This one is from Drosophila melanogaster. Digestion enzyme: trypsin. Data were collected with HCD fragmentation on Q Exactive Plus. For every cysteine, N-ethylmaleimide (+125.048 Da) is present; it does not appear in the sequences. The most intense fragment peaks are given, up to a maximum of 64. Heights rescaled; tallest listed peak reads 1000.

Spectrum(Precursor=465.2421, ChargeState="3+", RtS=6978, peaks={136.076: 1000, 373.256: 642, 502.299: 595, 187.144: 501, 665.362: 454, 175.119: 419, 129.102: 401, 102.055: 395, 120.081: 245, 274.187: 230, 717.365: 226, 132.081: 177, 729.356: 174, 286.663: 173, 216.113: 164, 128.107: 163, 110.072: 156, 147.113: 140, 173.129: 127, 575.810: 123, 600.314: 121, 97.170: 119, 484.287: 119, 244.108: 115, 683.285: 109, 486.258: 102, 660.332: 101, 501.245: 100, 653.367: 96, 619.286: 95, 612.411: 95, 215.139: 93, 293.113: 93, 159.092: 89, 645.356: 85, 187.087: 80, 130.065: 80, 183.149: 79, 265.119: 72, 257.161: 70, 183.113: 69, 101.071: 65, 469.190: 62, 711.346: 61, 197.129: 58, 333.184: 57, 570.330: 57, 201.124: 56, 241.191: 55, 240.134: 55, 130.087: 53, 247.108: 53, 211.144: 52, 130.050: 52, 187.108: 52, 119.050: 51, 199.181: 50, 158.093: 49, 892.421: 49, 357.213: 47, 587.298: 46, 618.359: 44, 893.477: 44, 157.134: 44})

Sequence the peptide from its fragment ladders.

A precursor at m/z 465.2421 with charge 3+ means a neutral mass of 1392.704 Da.

The y-ion series, read from the C-terminus, with a start of 19.018 (water plus a proton):
y1 175.119: +156.101 = R
y2 274.187: +99.068 = V
y3 373.256: +99.069 = V
y4 502.299: +129.043 = E
y5 665.362: +163.063 = Y
y7 893.477: +228.115 = a gap consistent with D + L/I, or E + V
From the last y ion to the whole peptide (MH+): 500.23 = a gap, left open

b-ion series, N-terminus onward, starting at 1.007 (a proton):
b2 244.108: +243.101 = a gap consistent with D + Q, or E + N, or G + W
b4 501.245: +257.137 = a gap consistent with E + K, or R + T
b5 600.314: +99.069 = V
b6 729.356: +129.042 = E
b7 892.421: +163.065 = Y

Combined: <243.101><257.137>VEYEVVR. These steps give only the mass of each gap.

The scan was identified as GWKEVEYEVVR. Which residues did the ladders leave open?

- GW: calculated 243.101, observed 243.101
- KE: calculated 257.138, observed 257.137
Total: 1392.704 Da calculated, 1392.704 Da from the precursor.

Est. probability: 0.99
Peak identities: {"y(1)": 175.12, "y(2)": 274.19, "y(3)": 373.26, "y(4)": 502.30, "y(5)": 665.36, "y(5)²⁺": 333.18, "y(7)": 893.48, "y(9)²⁺": 575.81, "b(2)": 244.11, "b(4)": 501.25, "b(5)": 600.31, "b(6)": 729.36, "b(7)": 892.42, "y(1)-NH3": 158.09, "y(2)-NH3": 257.16, "y(4)-H2O": 484.29, "y(10)-NH3²⁺": 660.33, "b(6)-H2O": 711.35, "a(2)": 216.11, "internal EY-CO": 265.12, "internal EY": 293.11, "internal KEV": 357.21, "internal KEVE": 486.26, "immonium E": 102.06, "immonium Y": 136.08, "immonium W": 159.09}